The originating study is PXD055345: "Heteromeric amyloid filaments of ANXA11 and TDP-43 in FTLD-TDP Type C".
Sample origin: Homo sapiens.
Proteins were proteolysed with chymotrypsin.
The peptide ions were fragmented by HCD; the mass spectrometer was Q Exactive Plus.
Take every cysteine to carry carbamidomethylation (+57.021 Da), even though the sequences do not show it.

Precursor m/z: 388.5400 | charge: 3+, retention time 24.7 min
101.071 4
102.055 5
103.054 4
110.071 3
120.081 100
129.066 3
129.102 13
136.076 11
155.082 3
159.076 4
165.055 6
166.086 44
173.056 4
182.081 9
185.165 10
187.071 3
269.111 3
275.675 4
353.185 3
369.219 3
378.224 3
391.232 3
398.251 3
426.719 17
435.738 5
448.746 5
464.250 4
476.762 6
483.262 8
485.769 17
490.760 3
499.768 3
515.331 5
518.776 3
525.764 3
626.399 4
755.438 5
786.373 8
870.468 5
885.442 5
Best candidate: LVREKEDGAF, probability 0.99
Modified residues: none
Precursor mass error: -0.1 ppm
Matched intensity: 59%
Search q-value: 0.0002
From protein: Sorting nexin-17 (SNX17, Q15036)
Taxon: Homo sapiens
Measured neutral mass: 1162.598 Da
Residues the ladder does not order: V2-K5
Fragment matches:
101.071 4 internal-GA-28
102.055 5 imm. E
103.054 4 unassigned
110.071 3 unassigned
120.081 100 imm. F
129.066 3 internal-GA
129.102 13 unassigned
136.076 11 unassigned
155.082 3 unassigned
159.076 4 unassigned
165.055 6 unassigned
166.086 44 y(1)
173.056 4 internal-DG
182.081 9 unassigned
185.165 10 a(2)
187.071 3 unassigned
269.111 3 unassigned
275.675 4 unassigned
353.185 3 unassigned
369.219 3 b(6)-18^2
378.224 3 b(6)^2
391.232 3 unassigned
398.251 3 unassigned
426.719 17 unassigned
435.738 5 b(7)^2
448.746 5 unassigned
464.250 4 b(8)^2
476.762 6 unassigned
483.262 8 unassigned
485.769 17 unassigned
490.760 3 b(9)-18^2
499.768 3 b(9)^2
515.331 5 unassigned
518.776 3 unassigned
525.764 3 y(9)^2
626.399 4 b(5)
755.438 5 b(6)
786.373 8 unassigned
870.468 5 b(7)
885.442 5 unassigned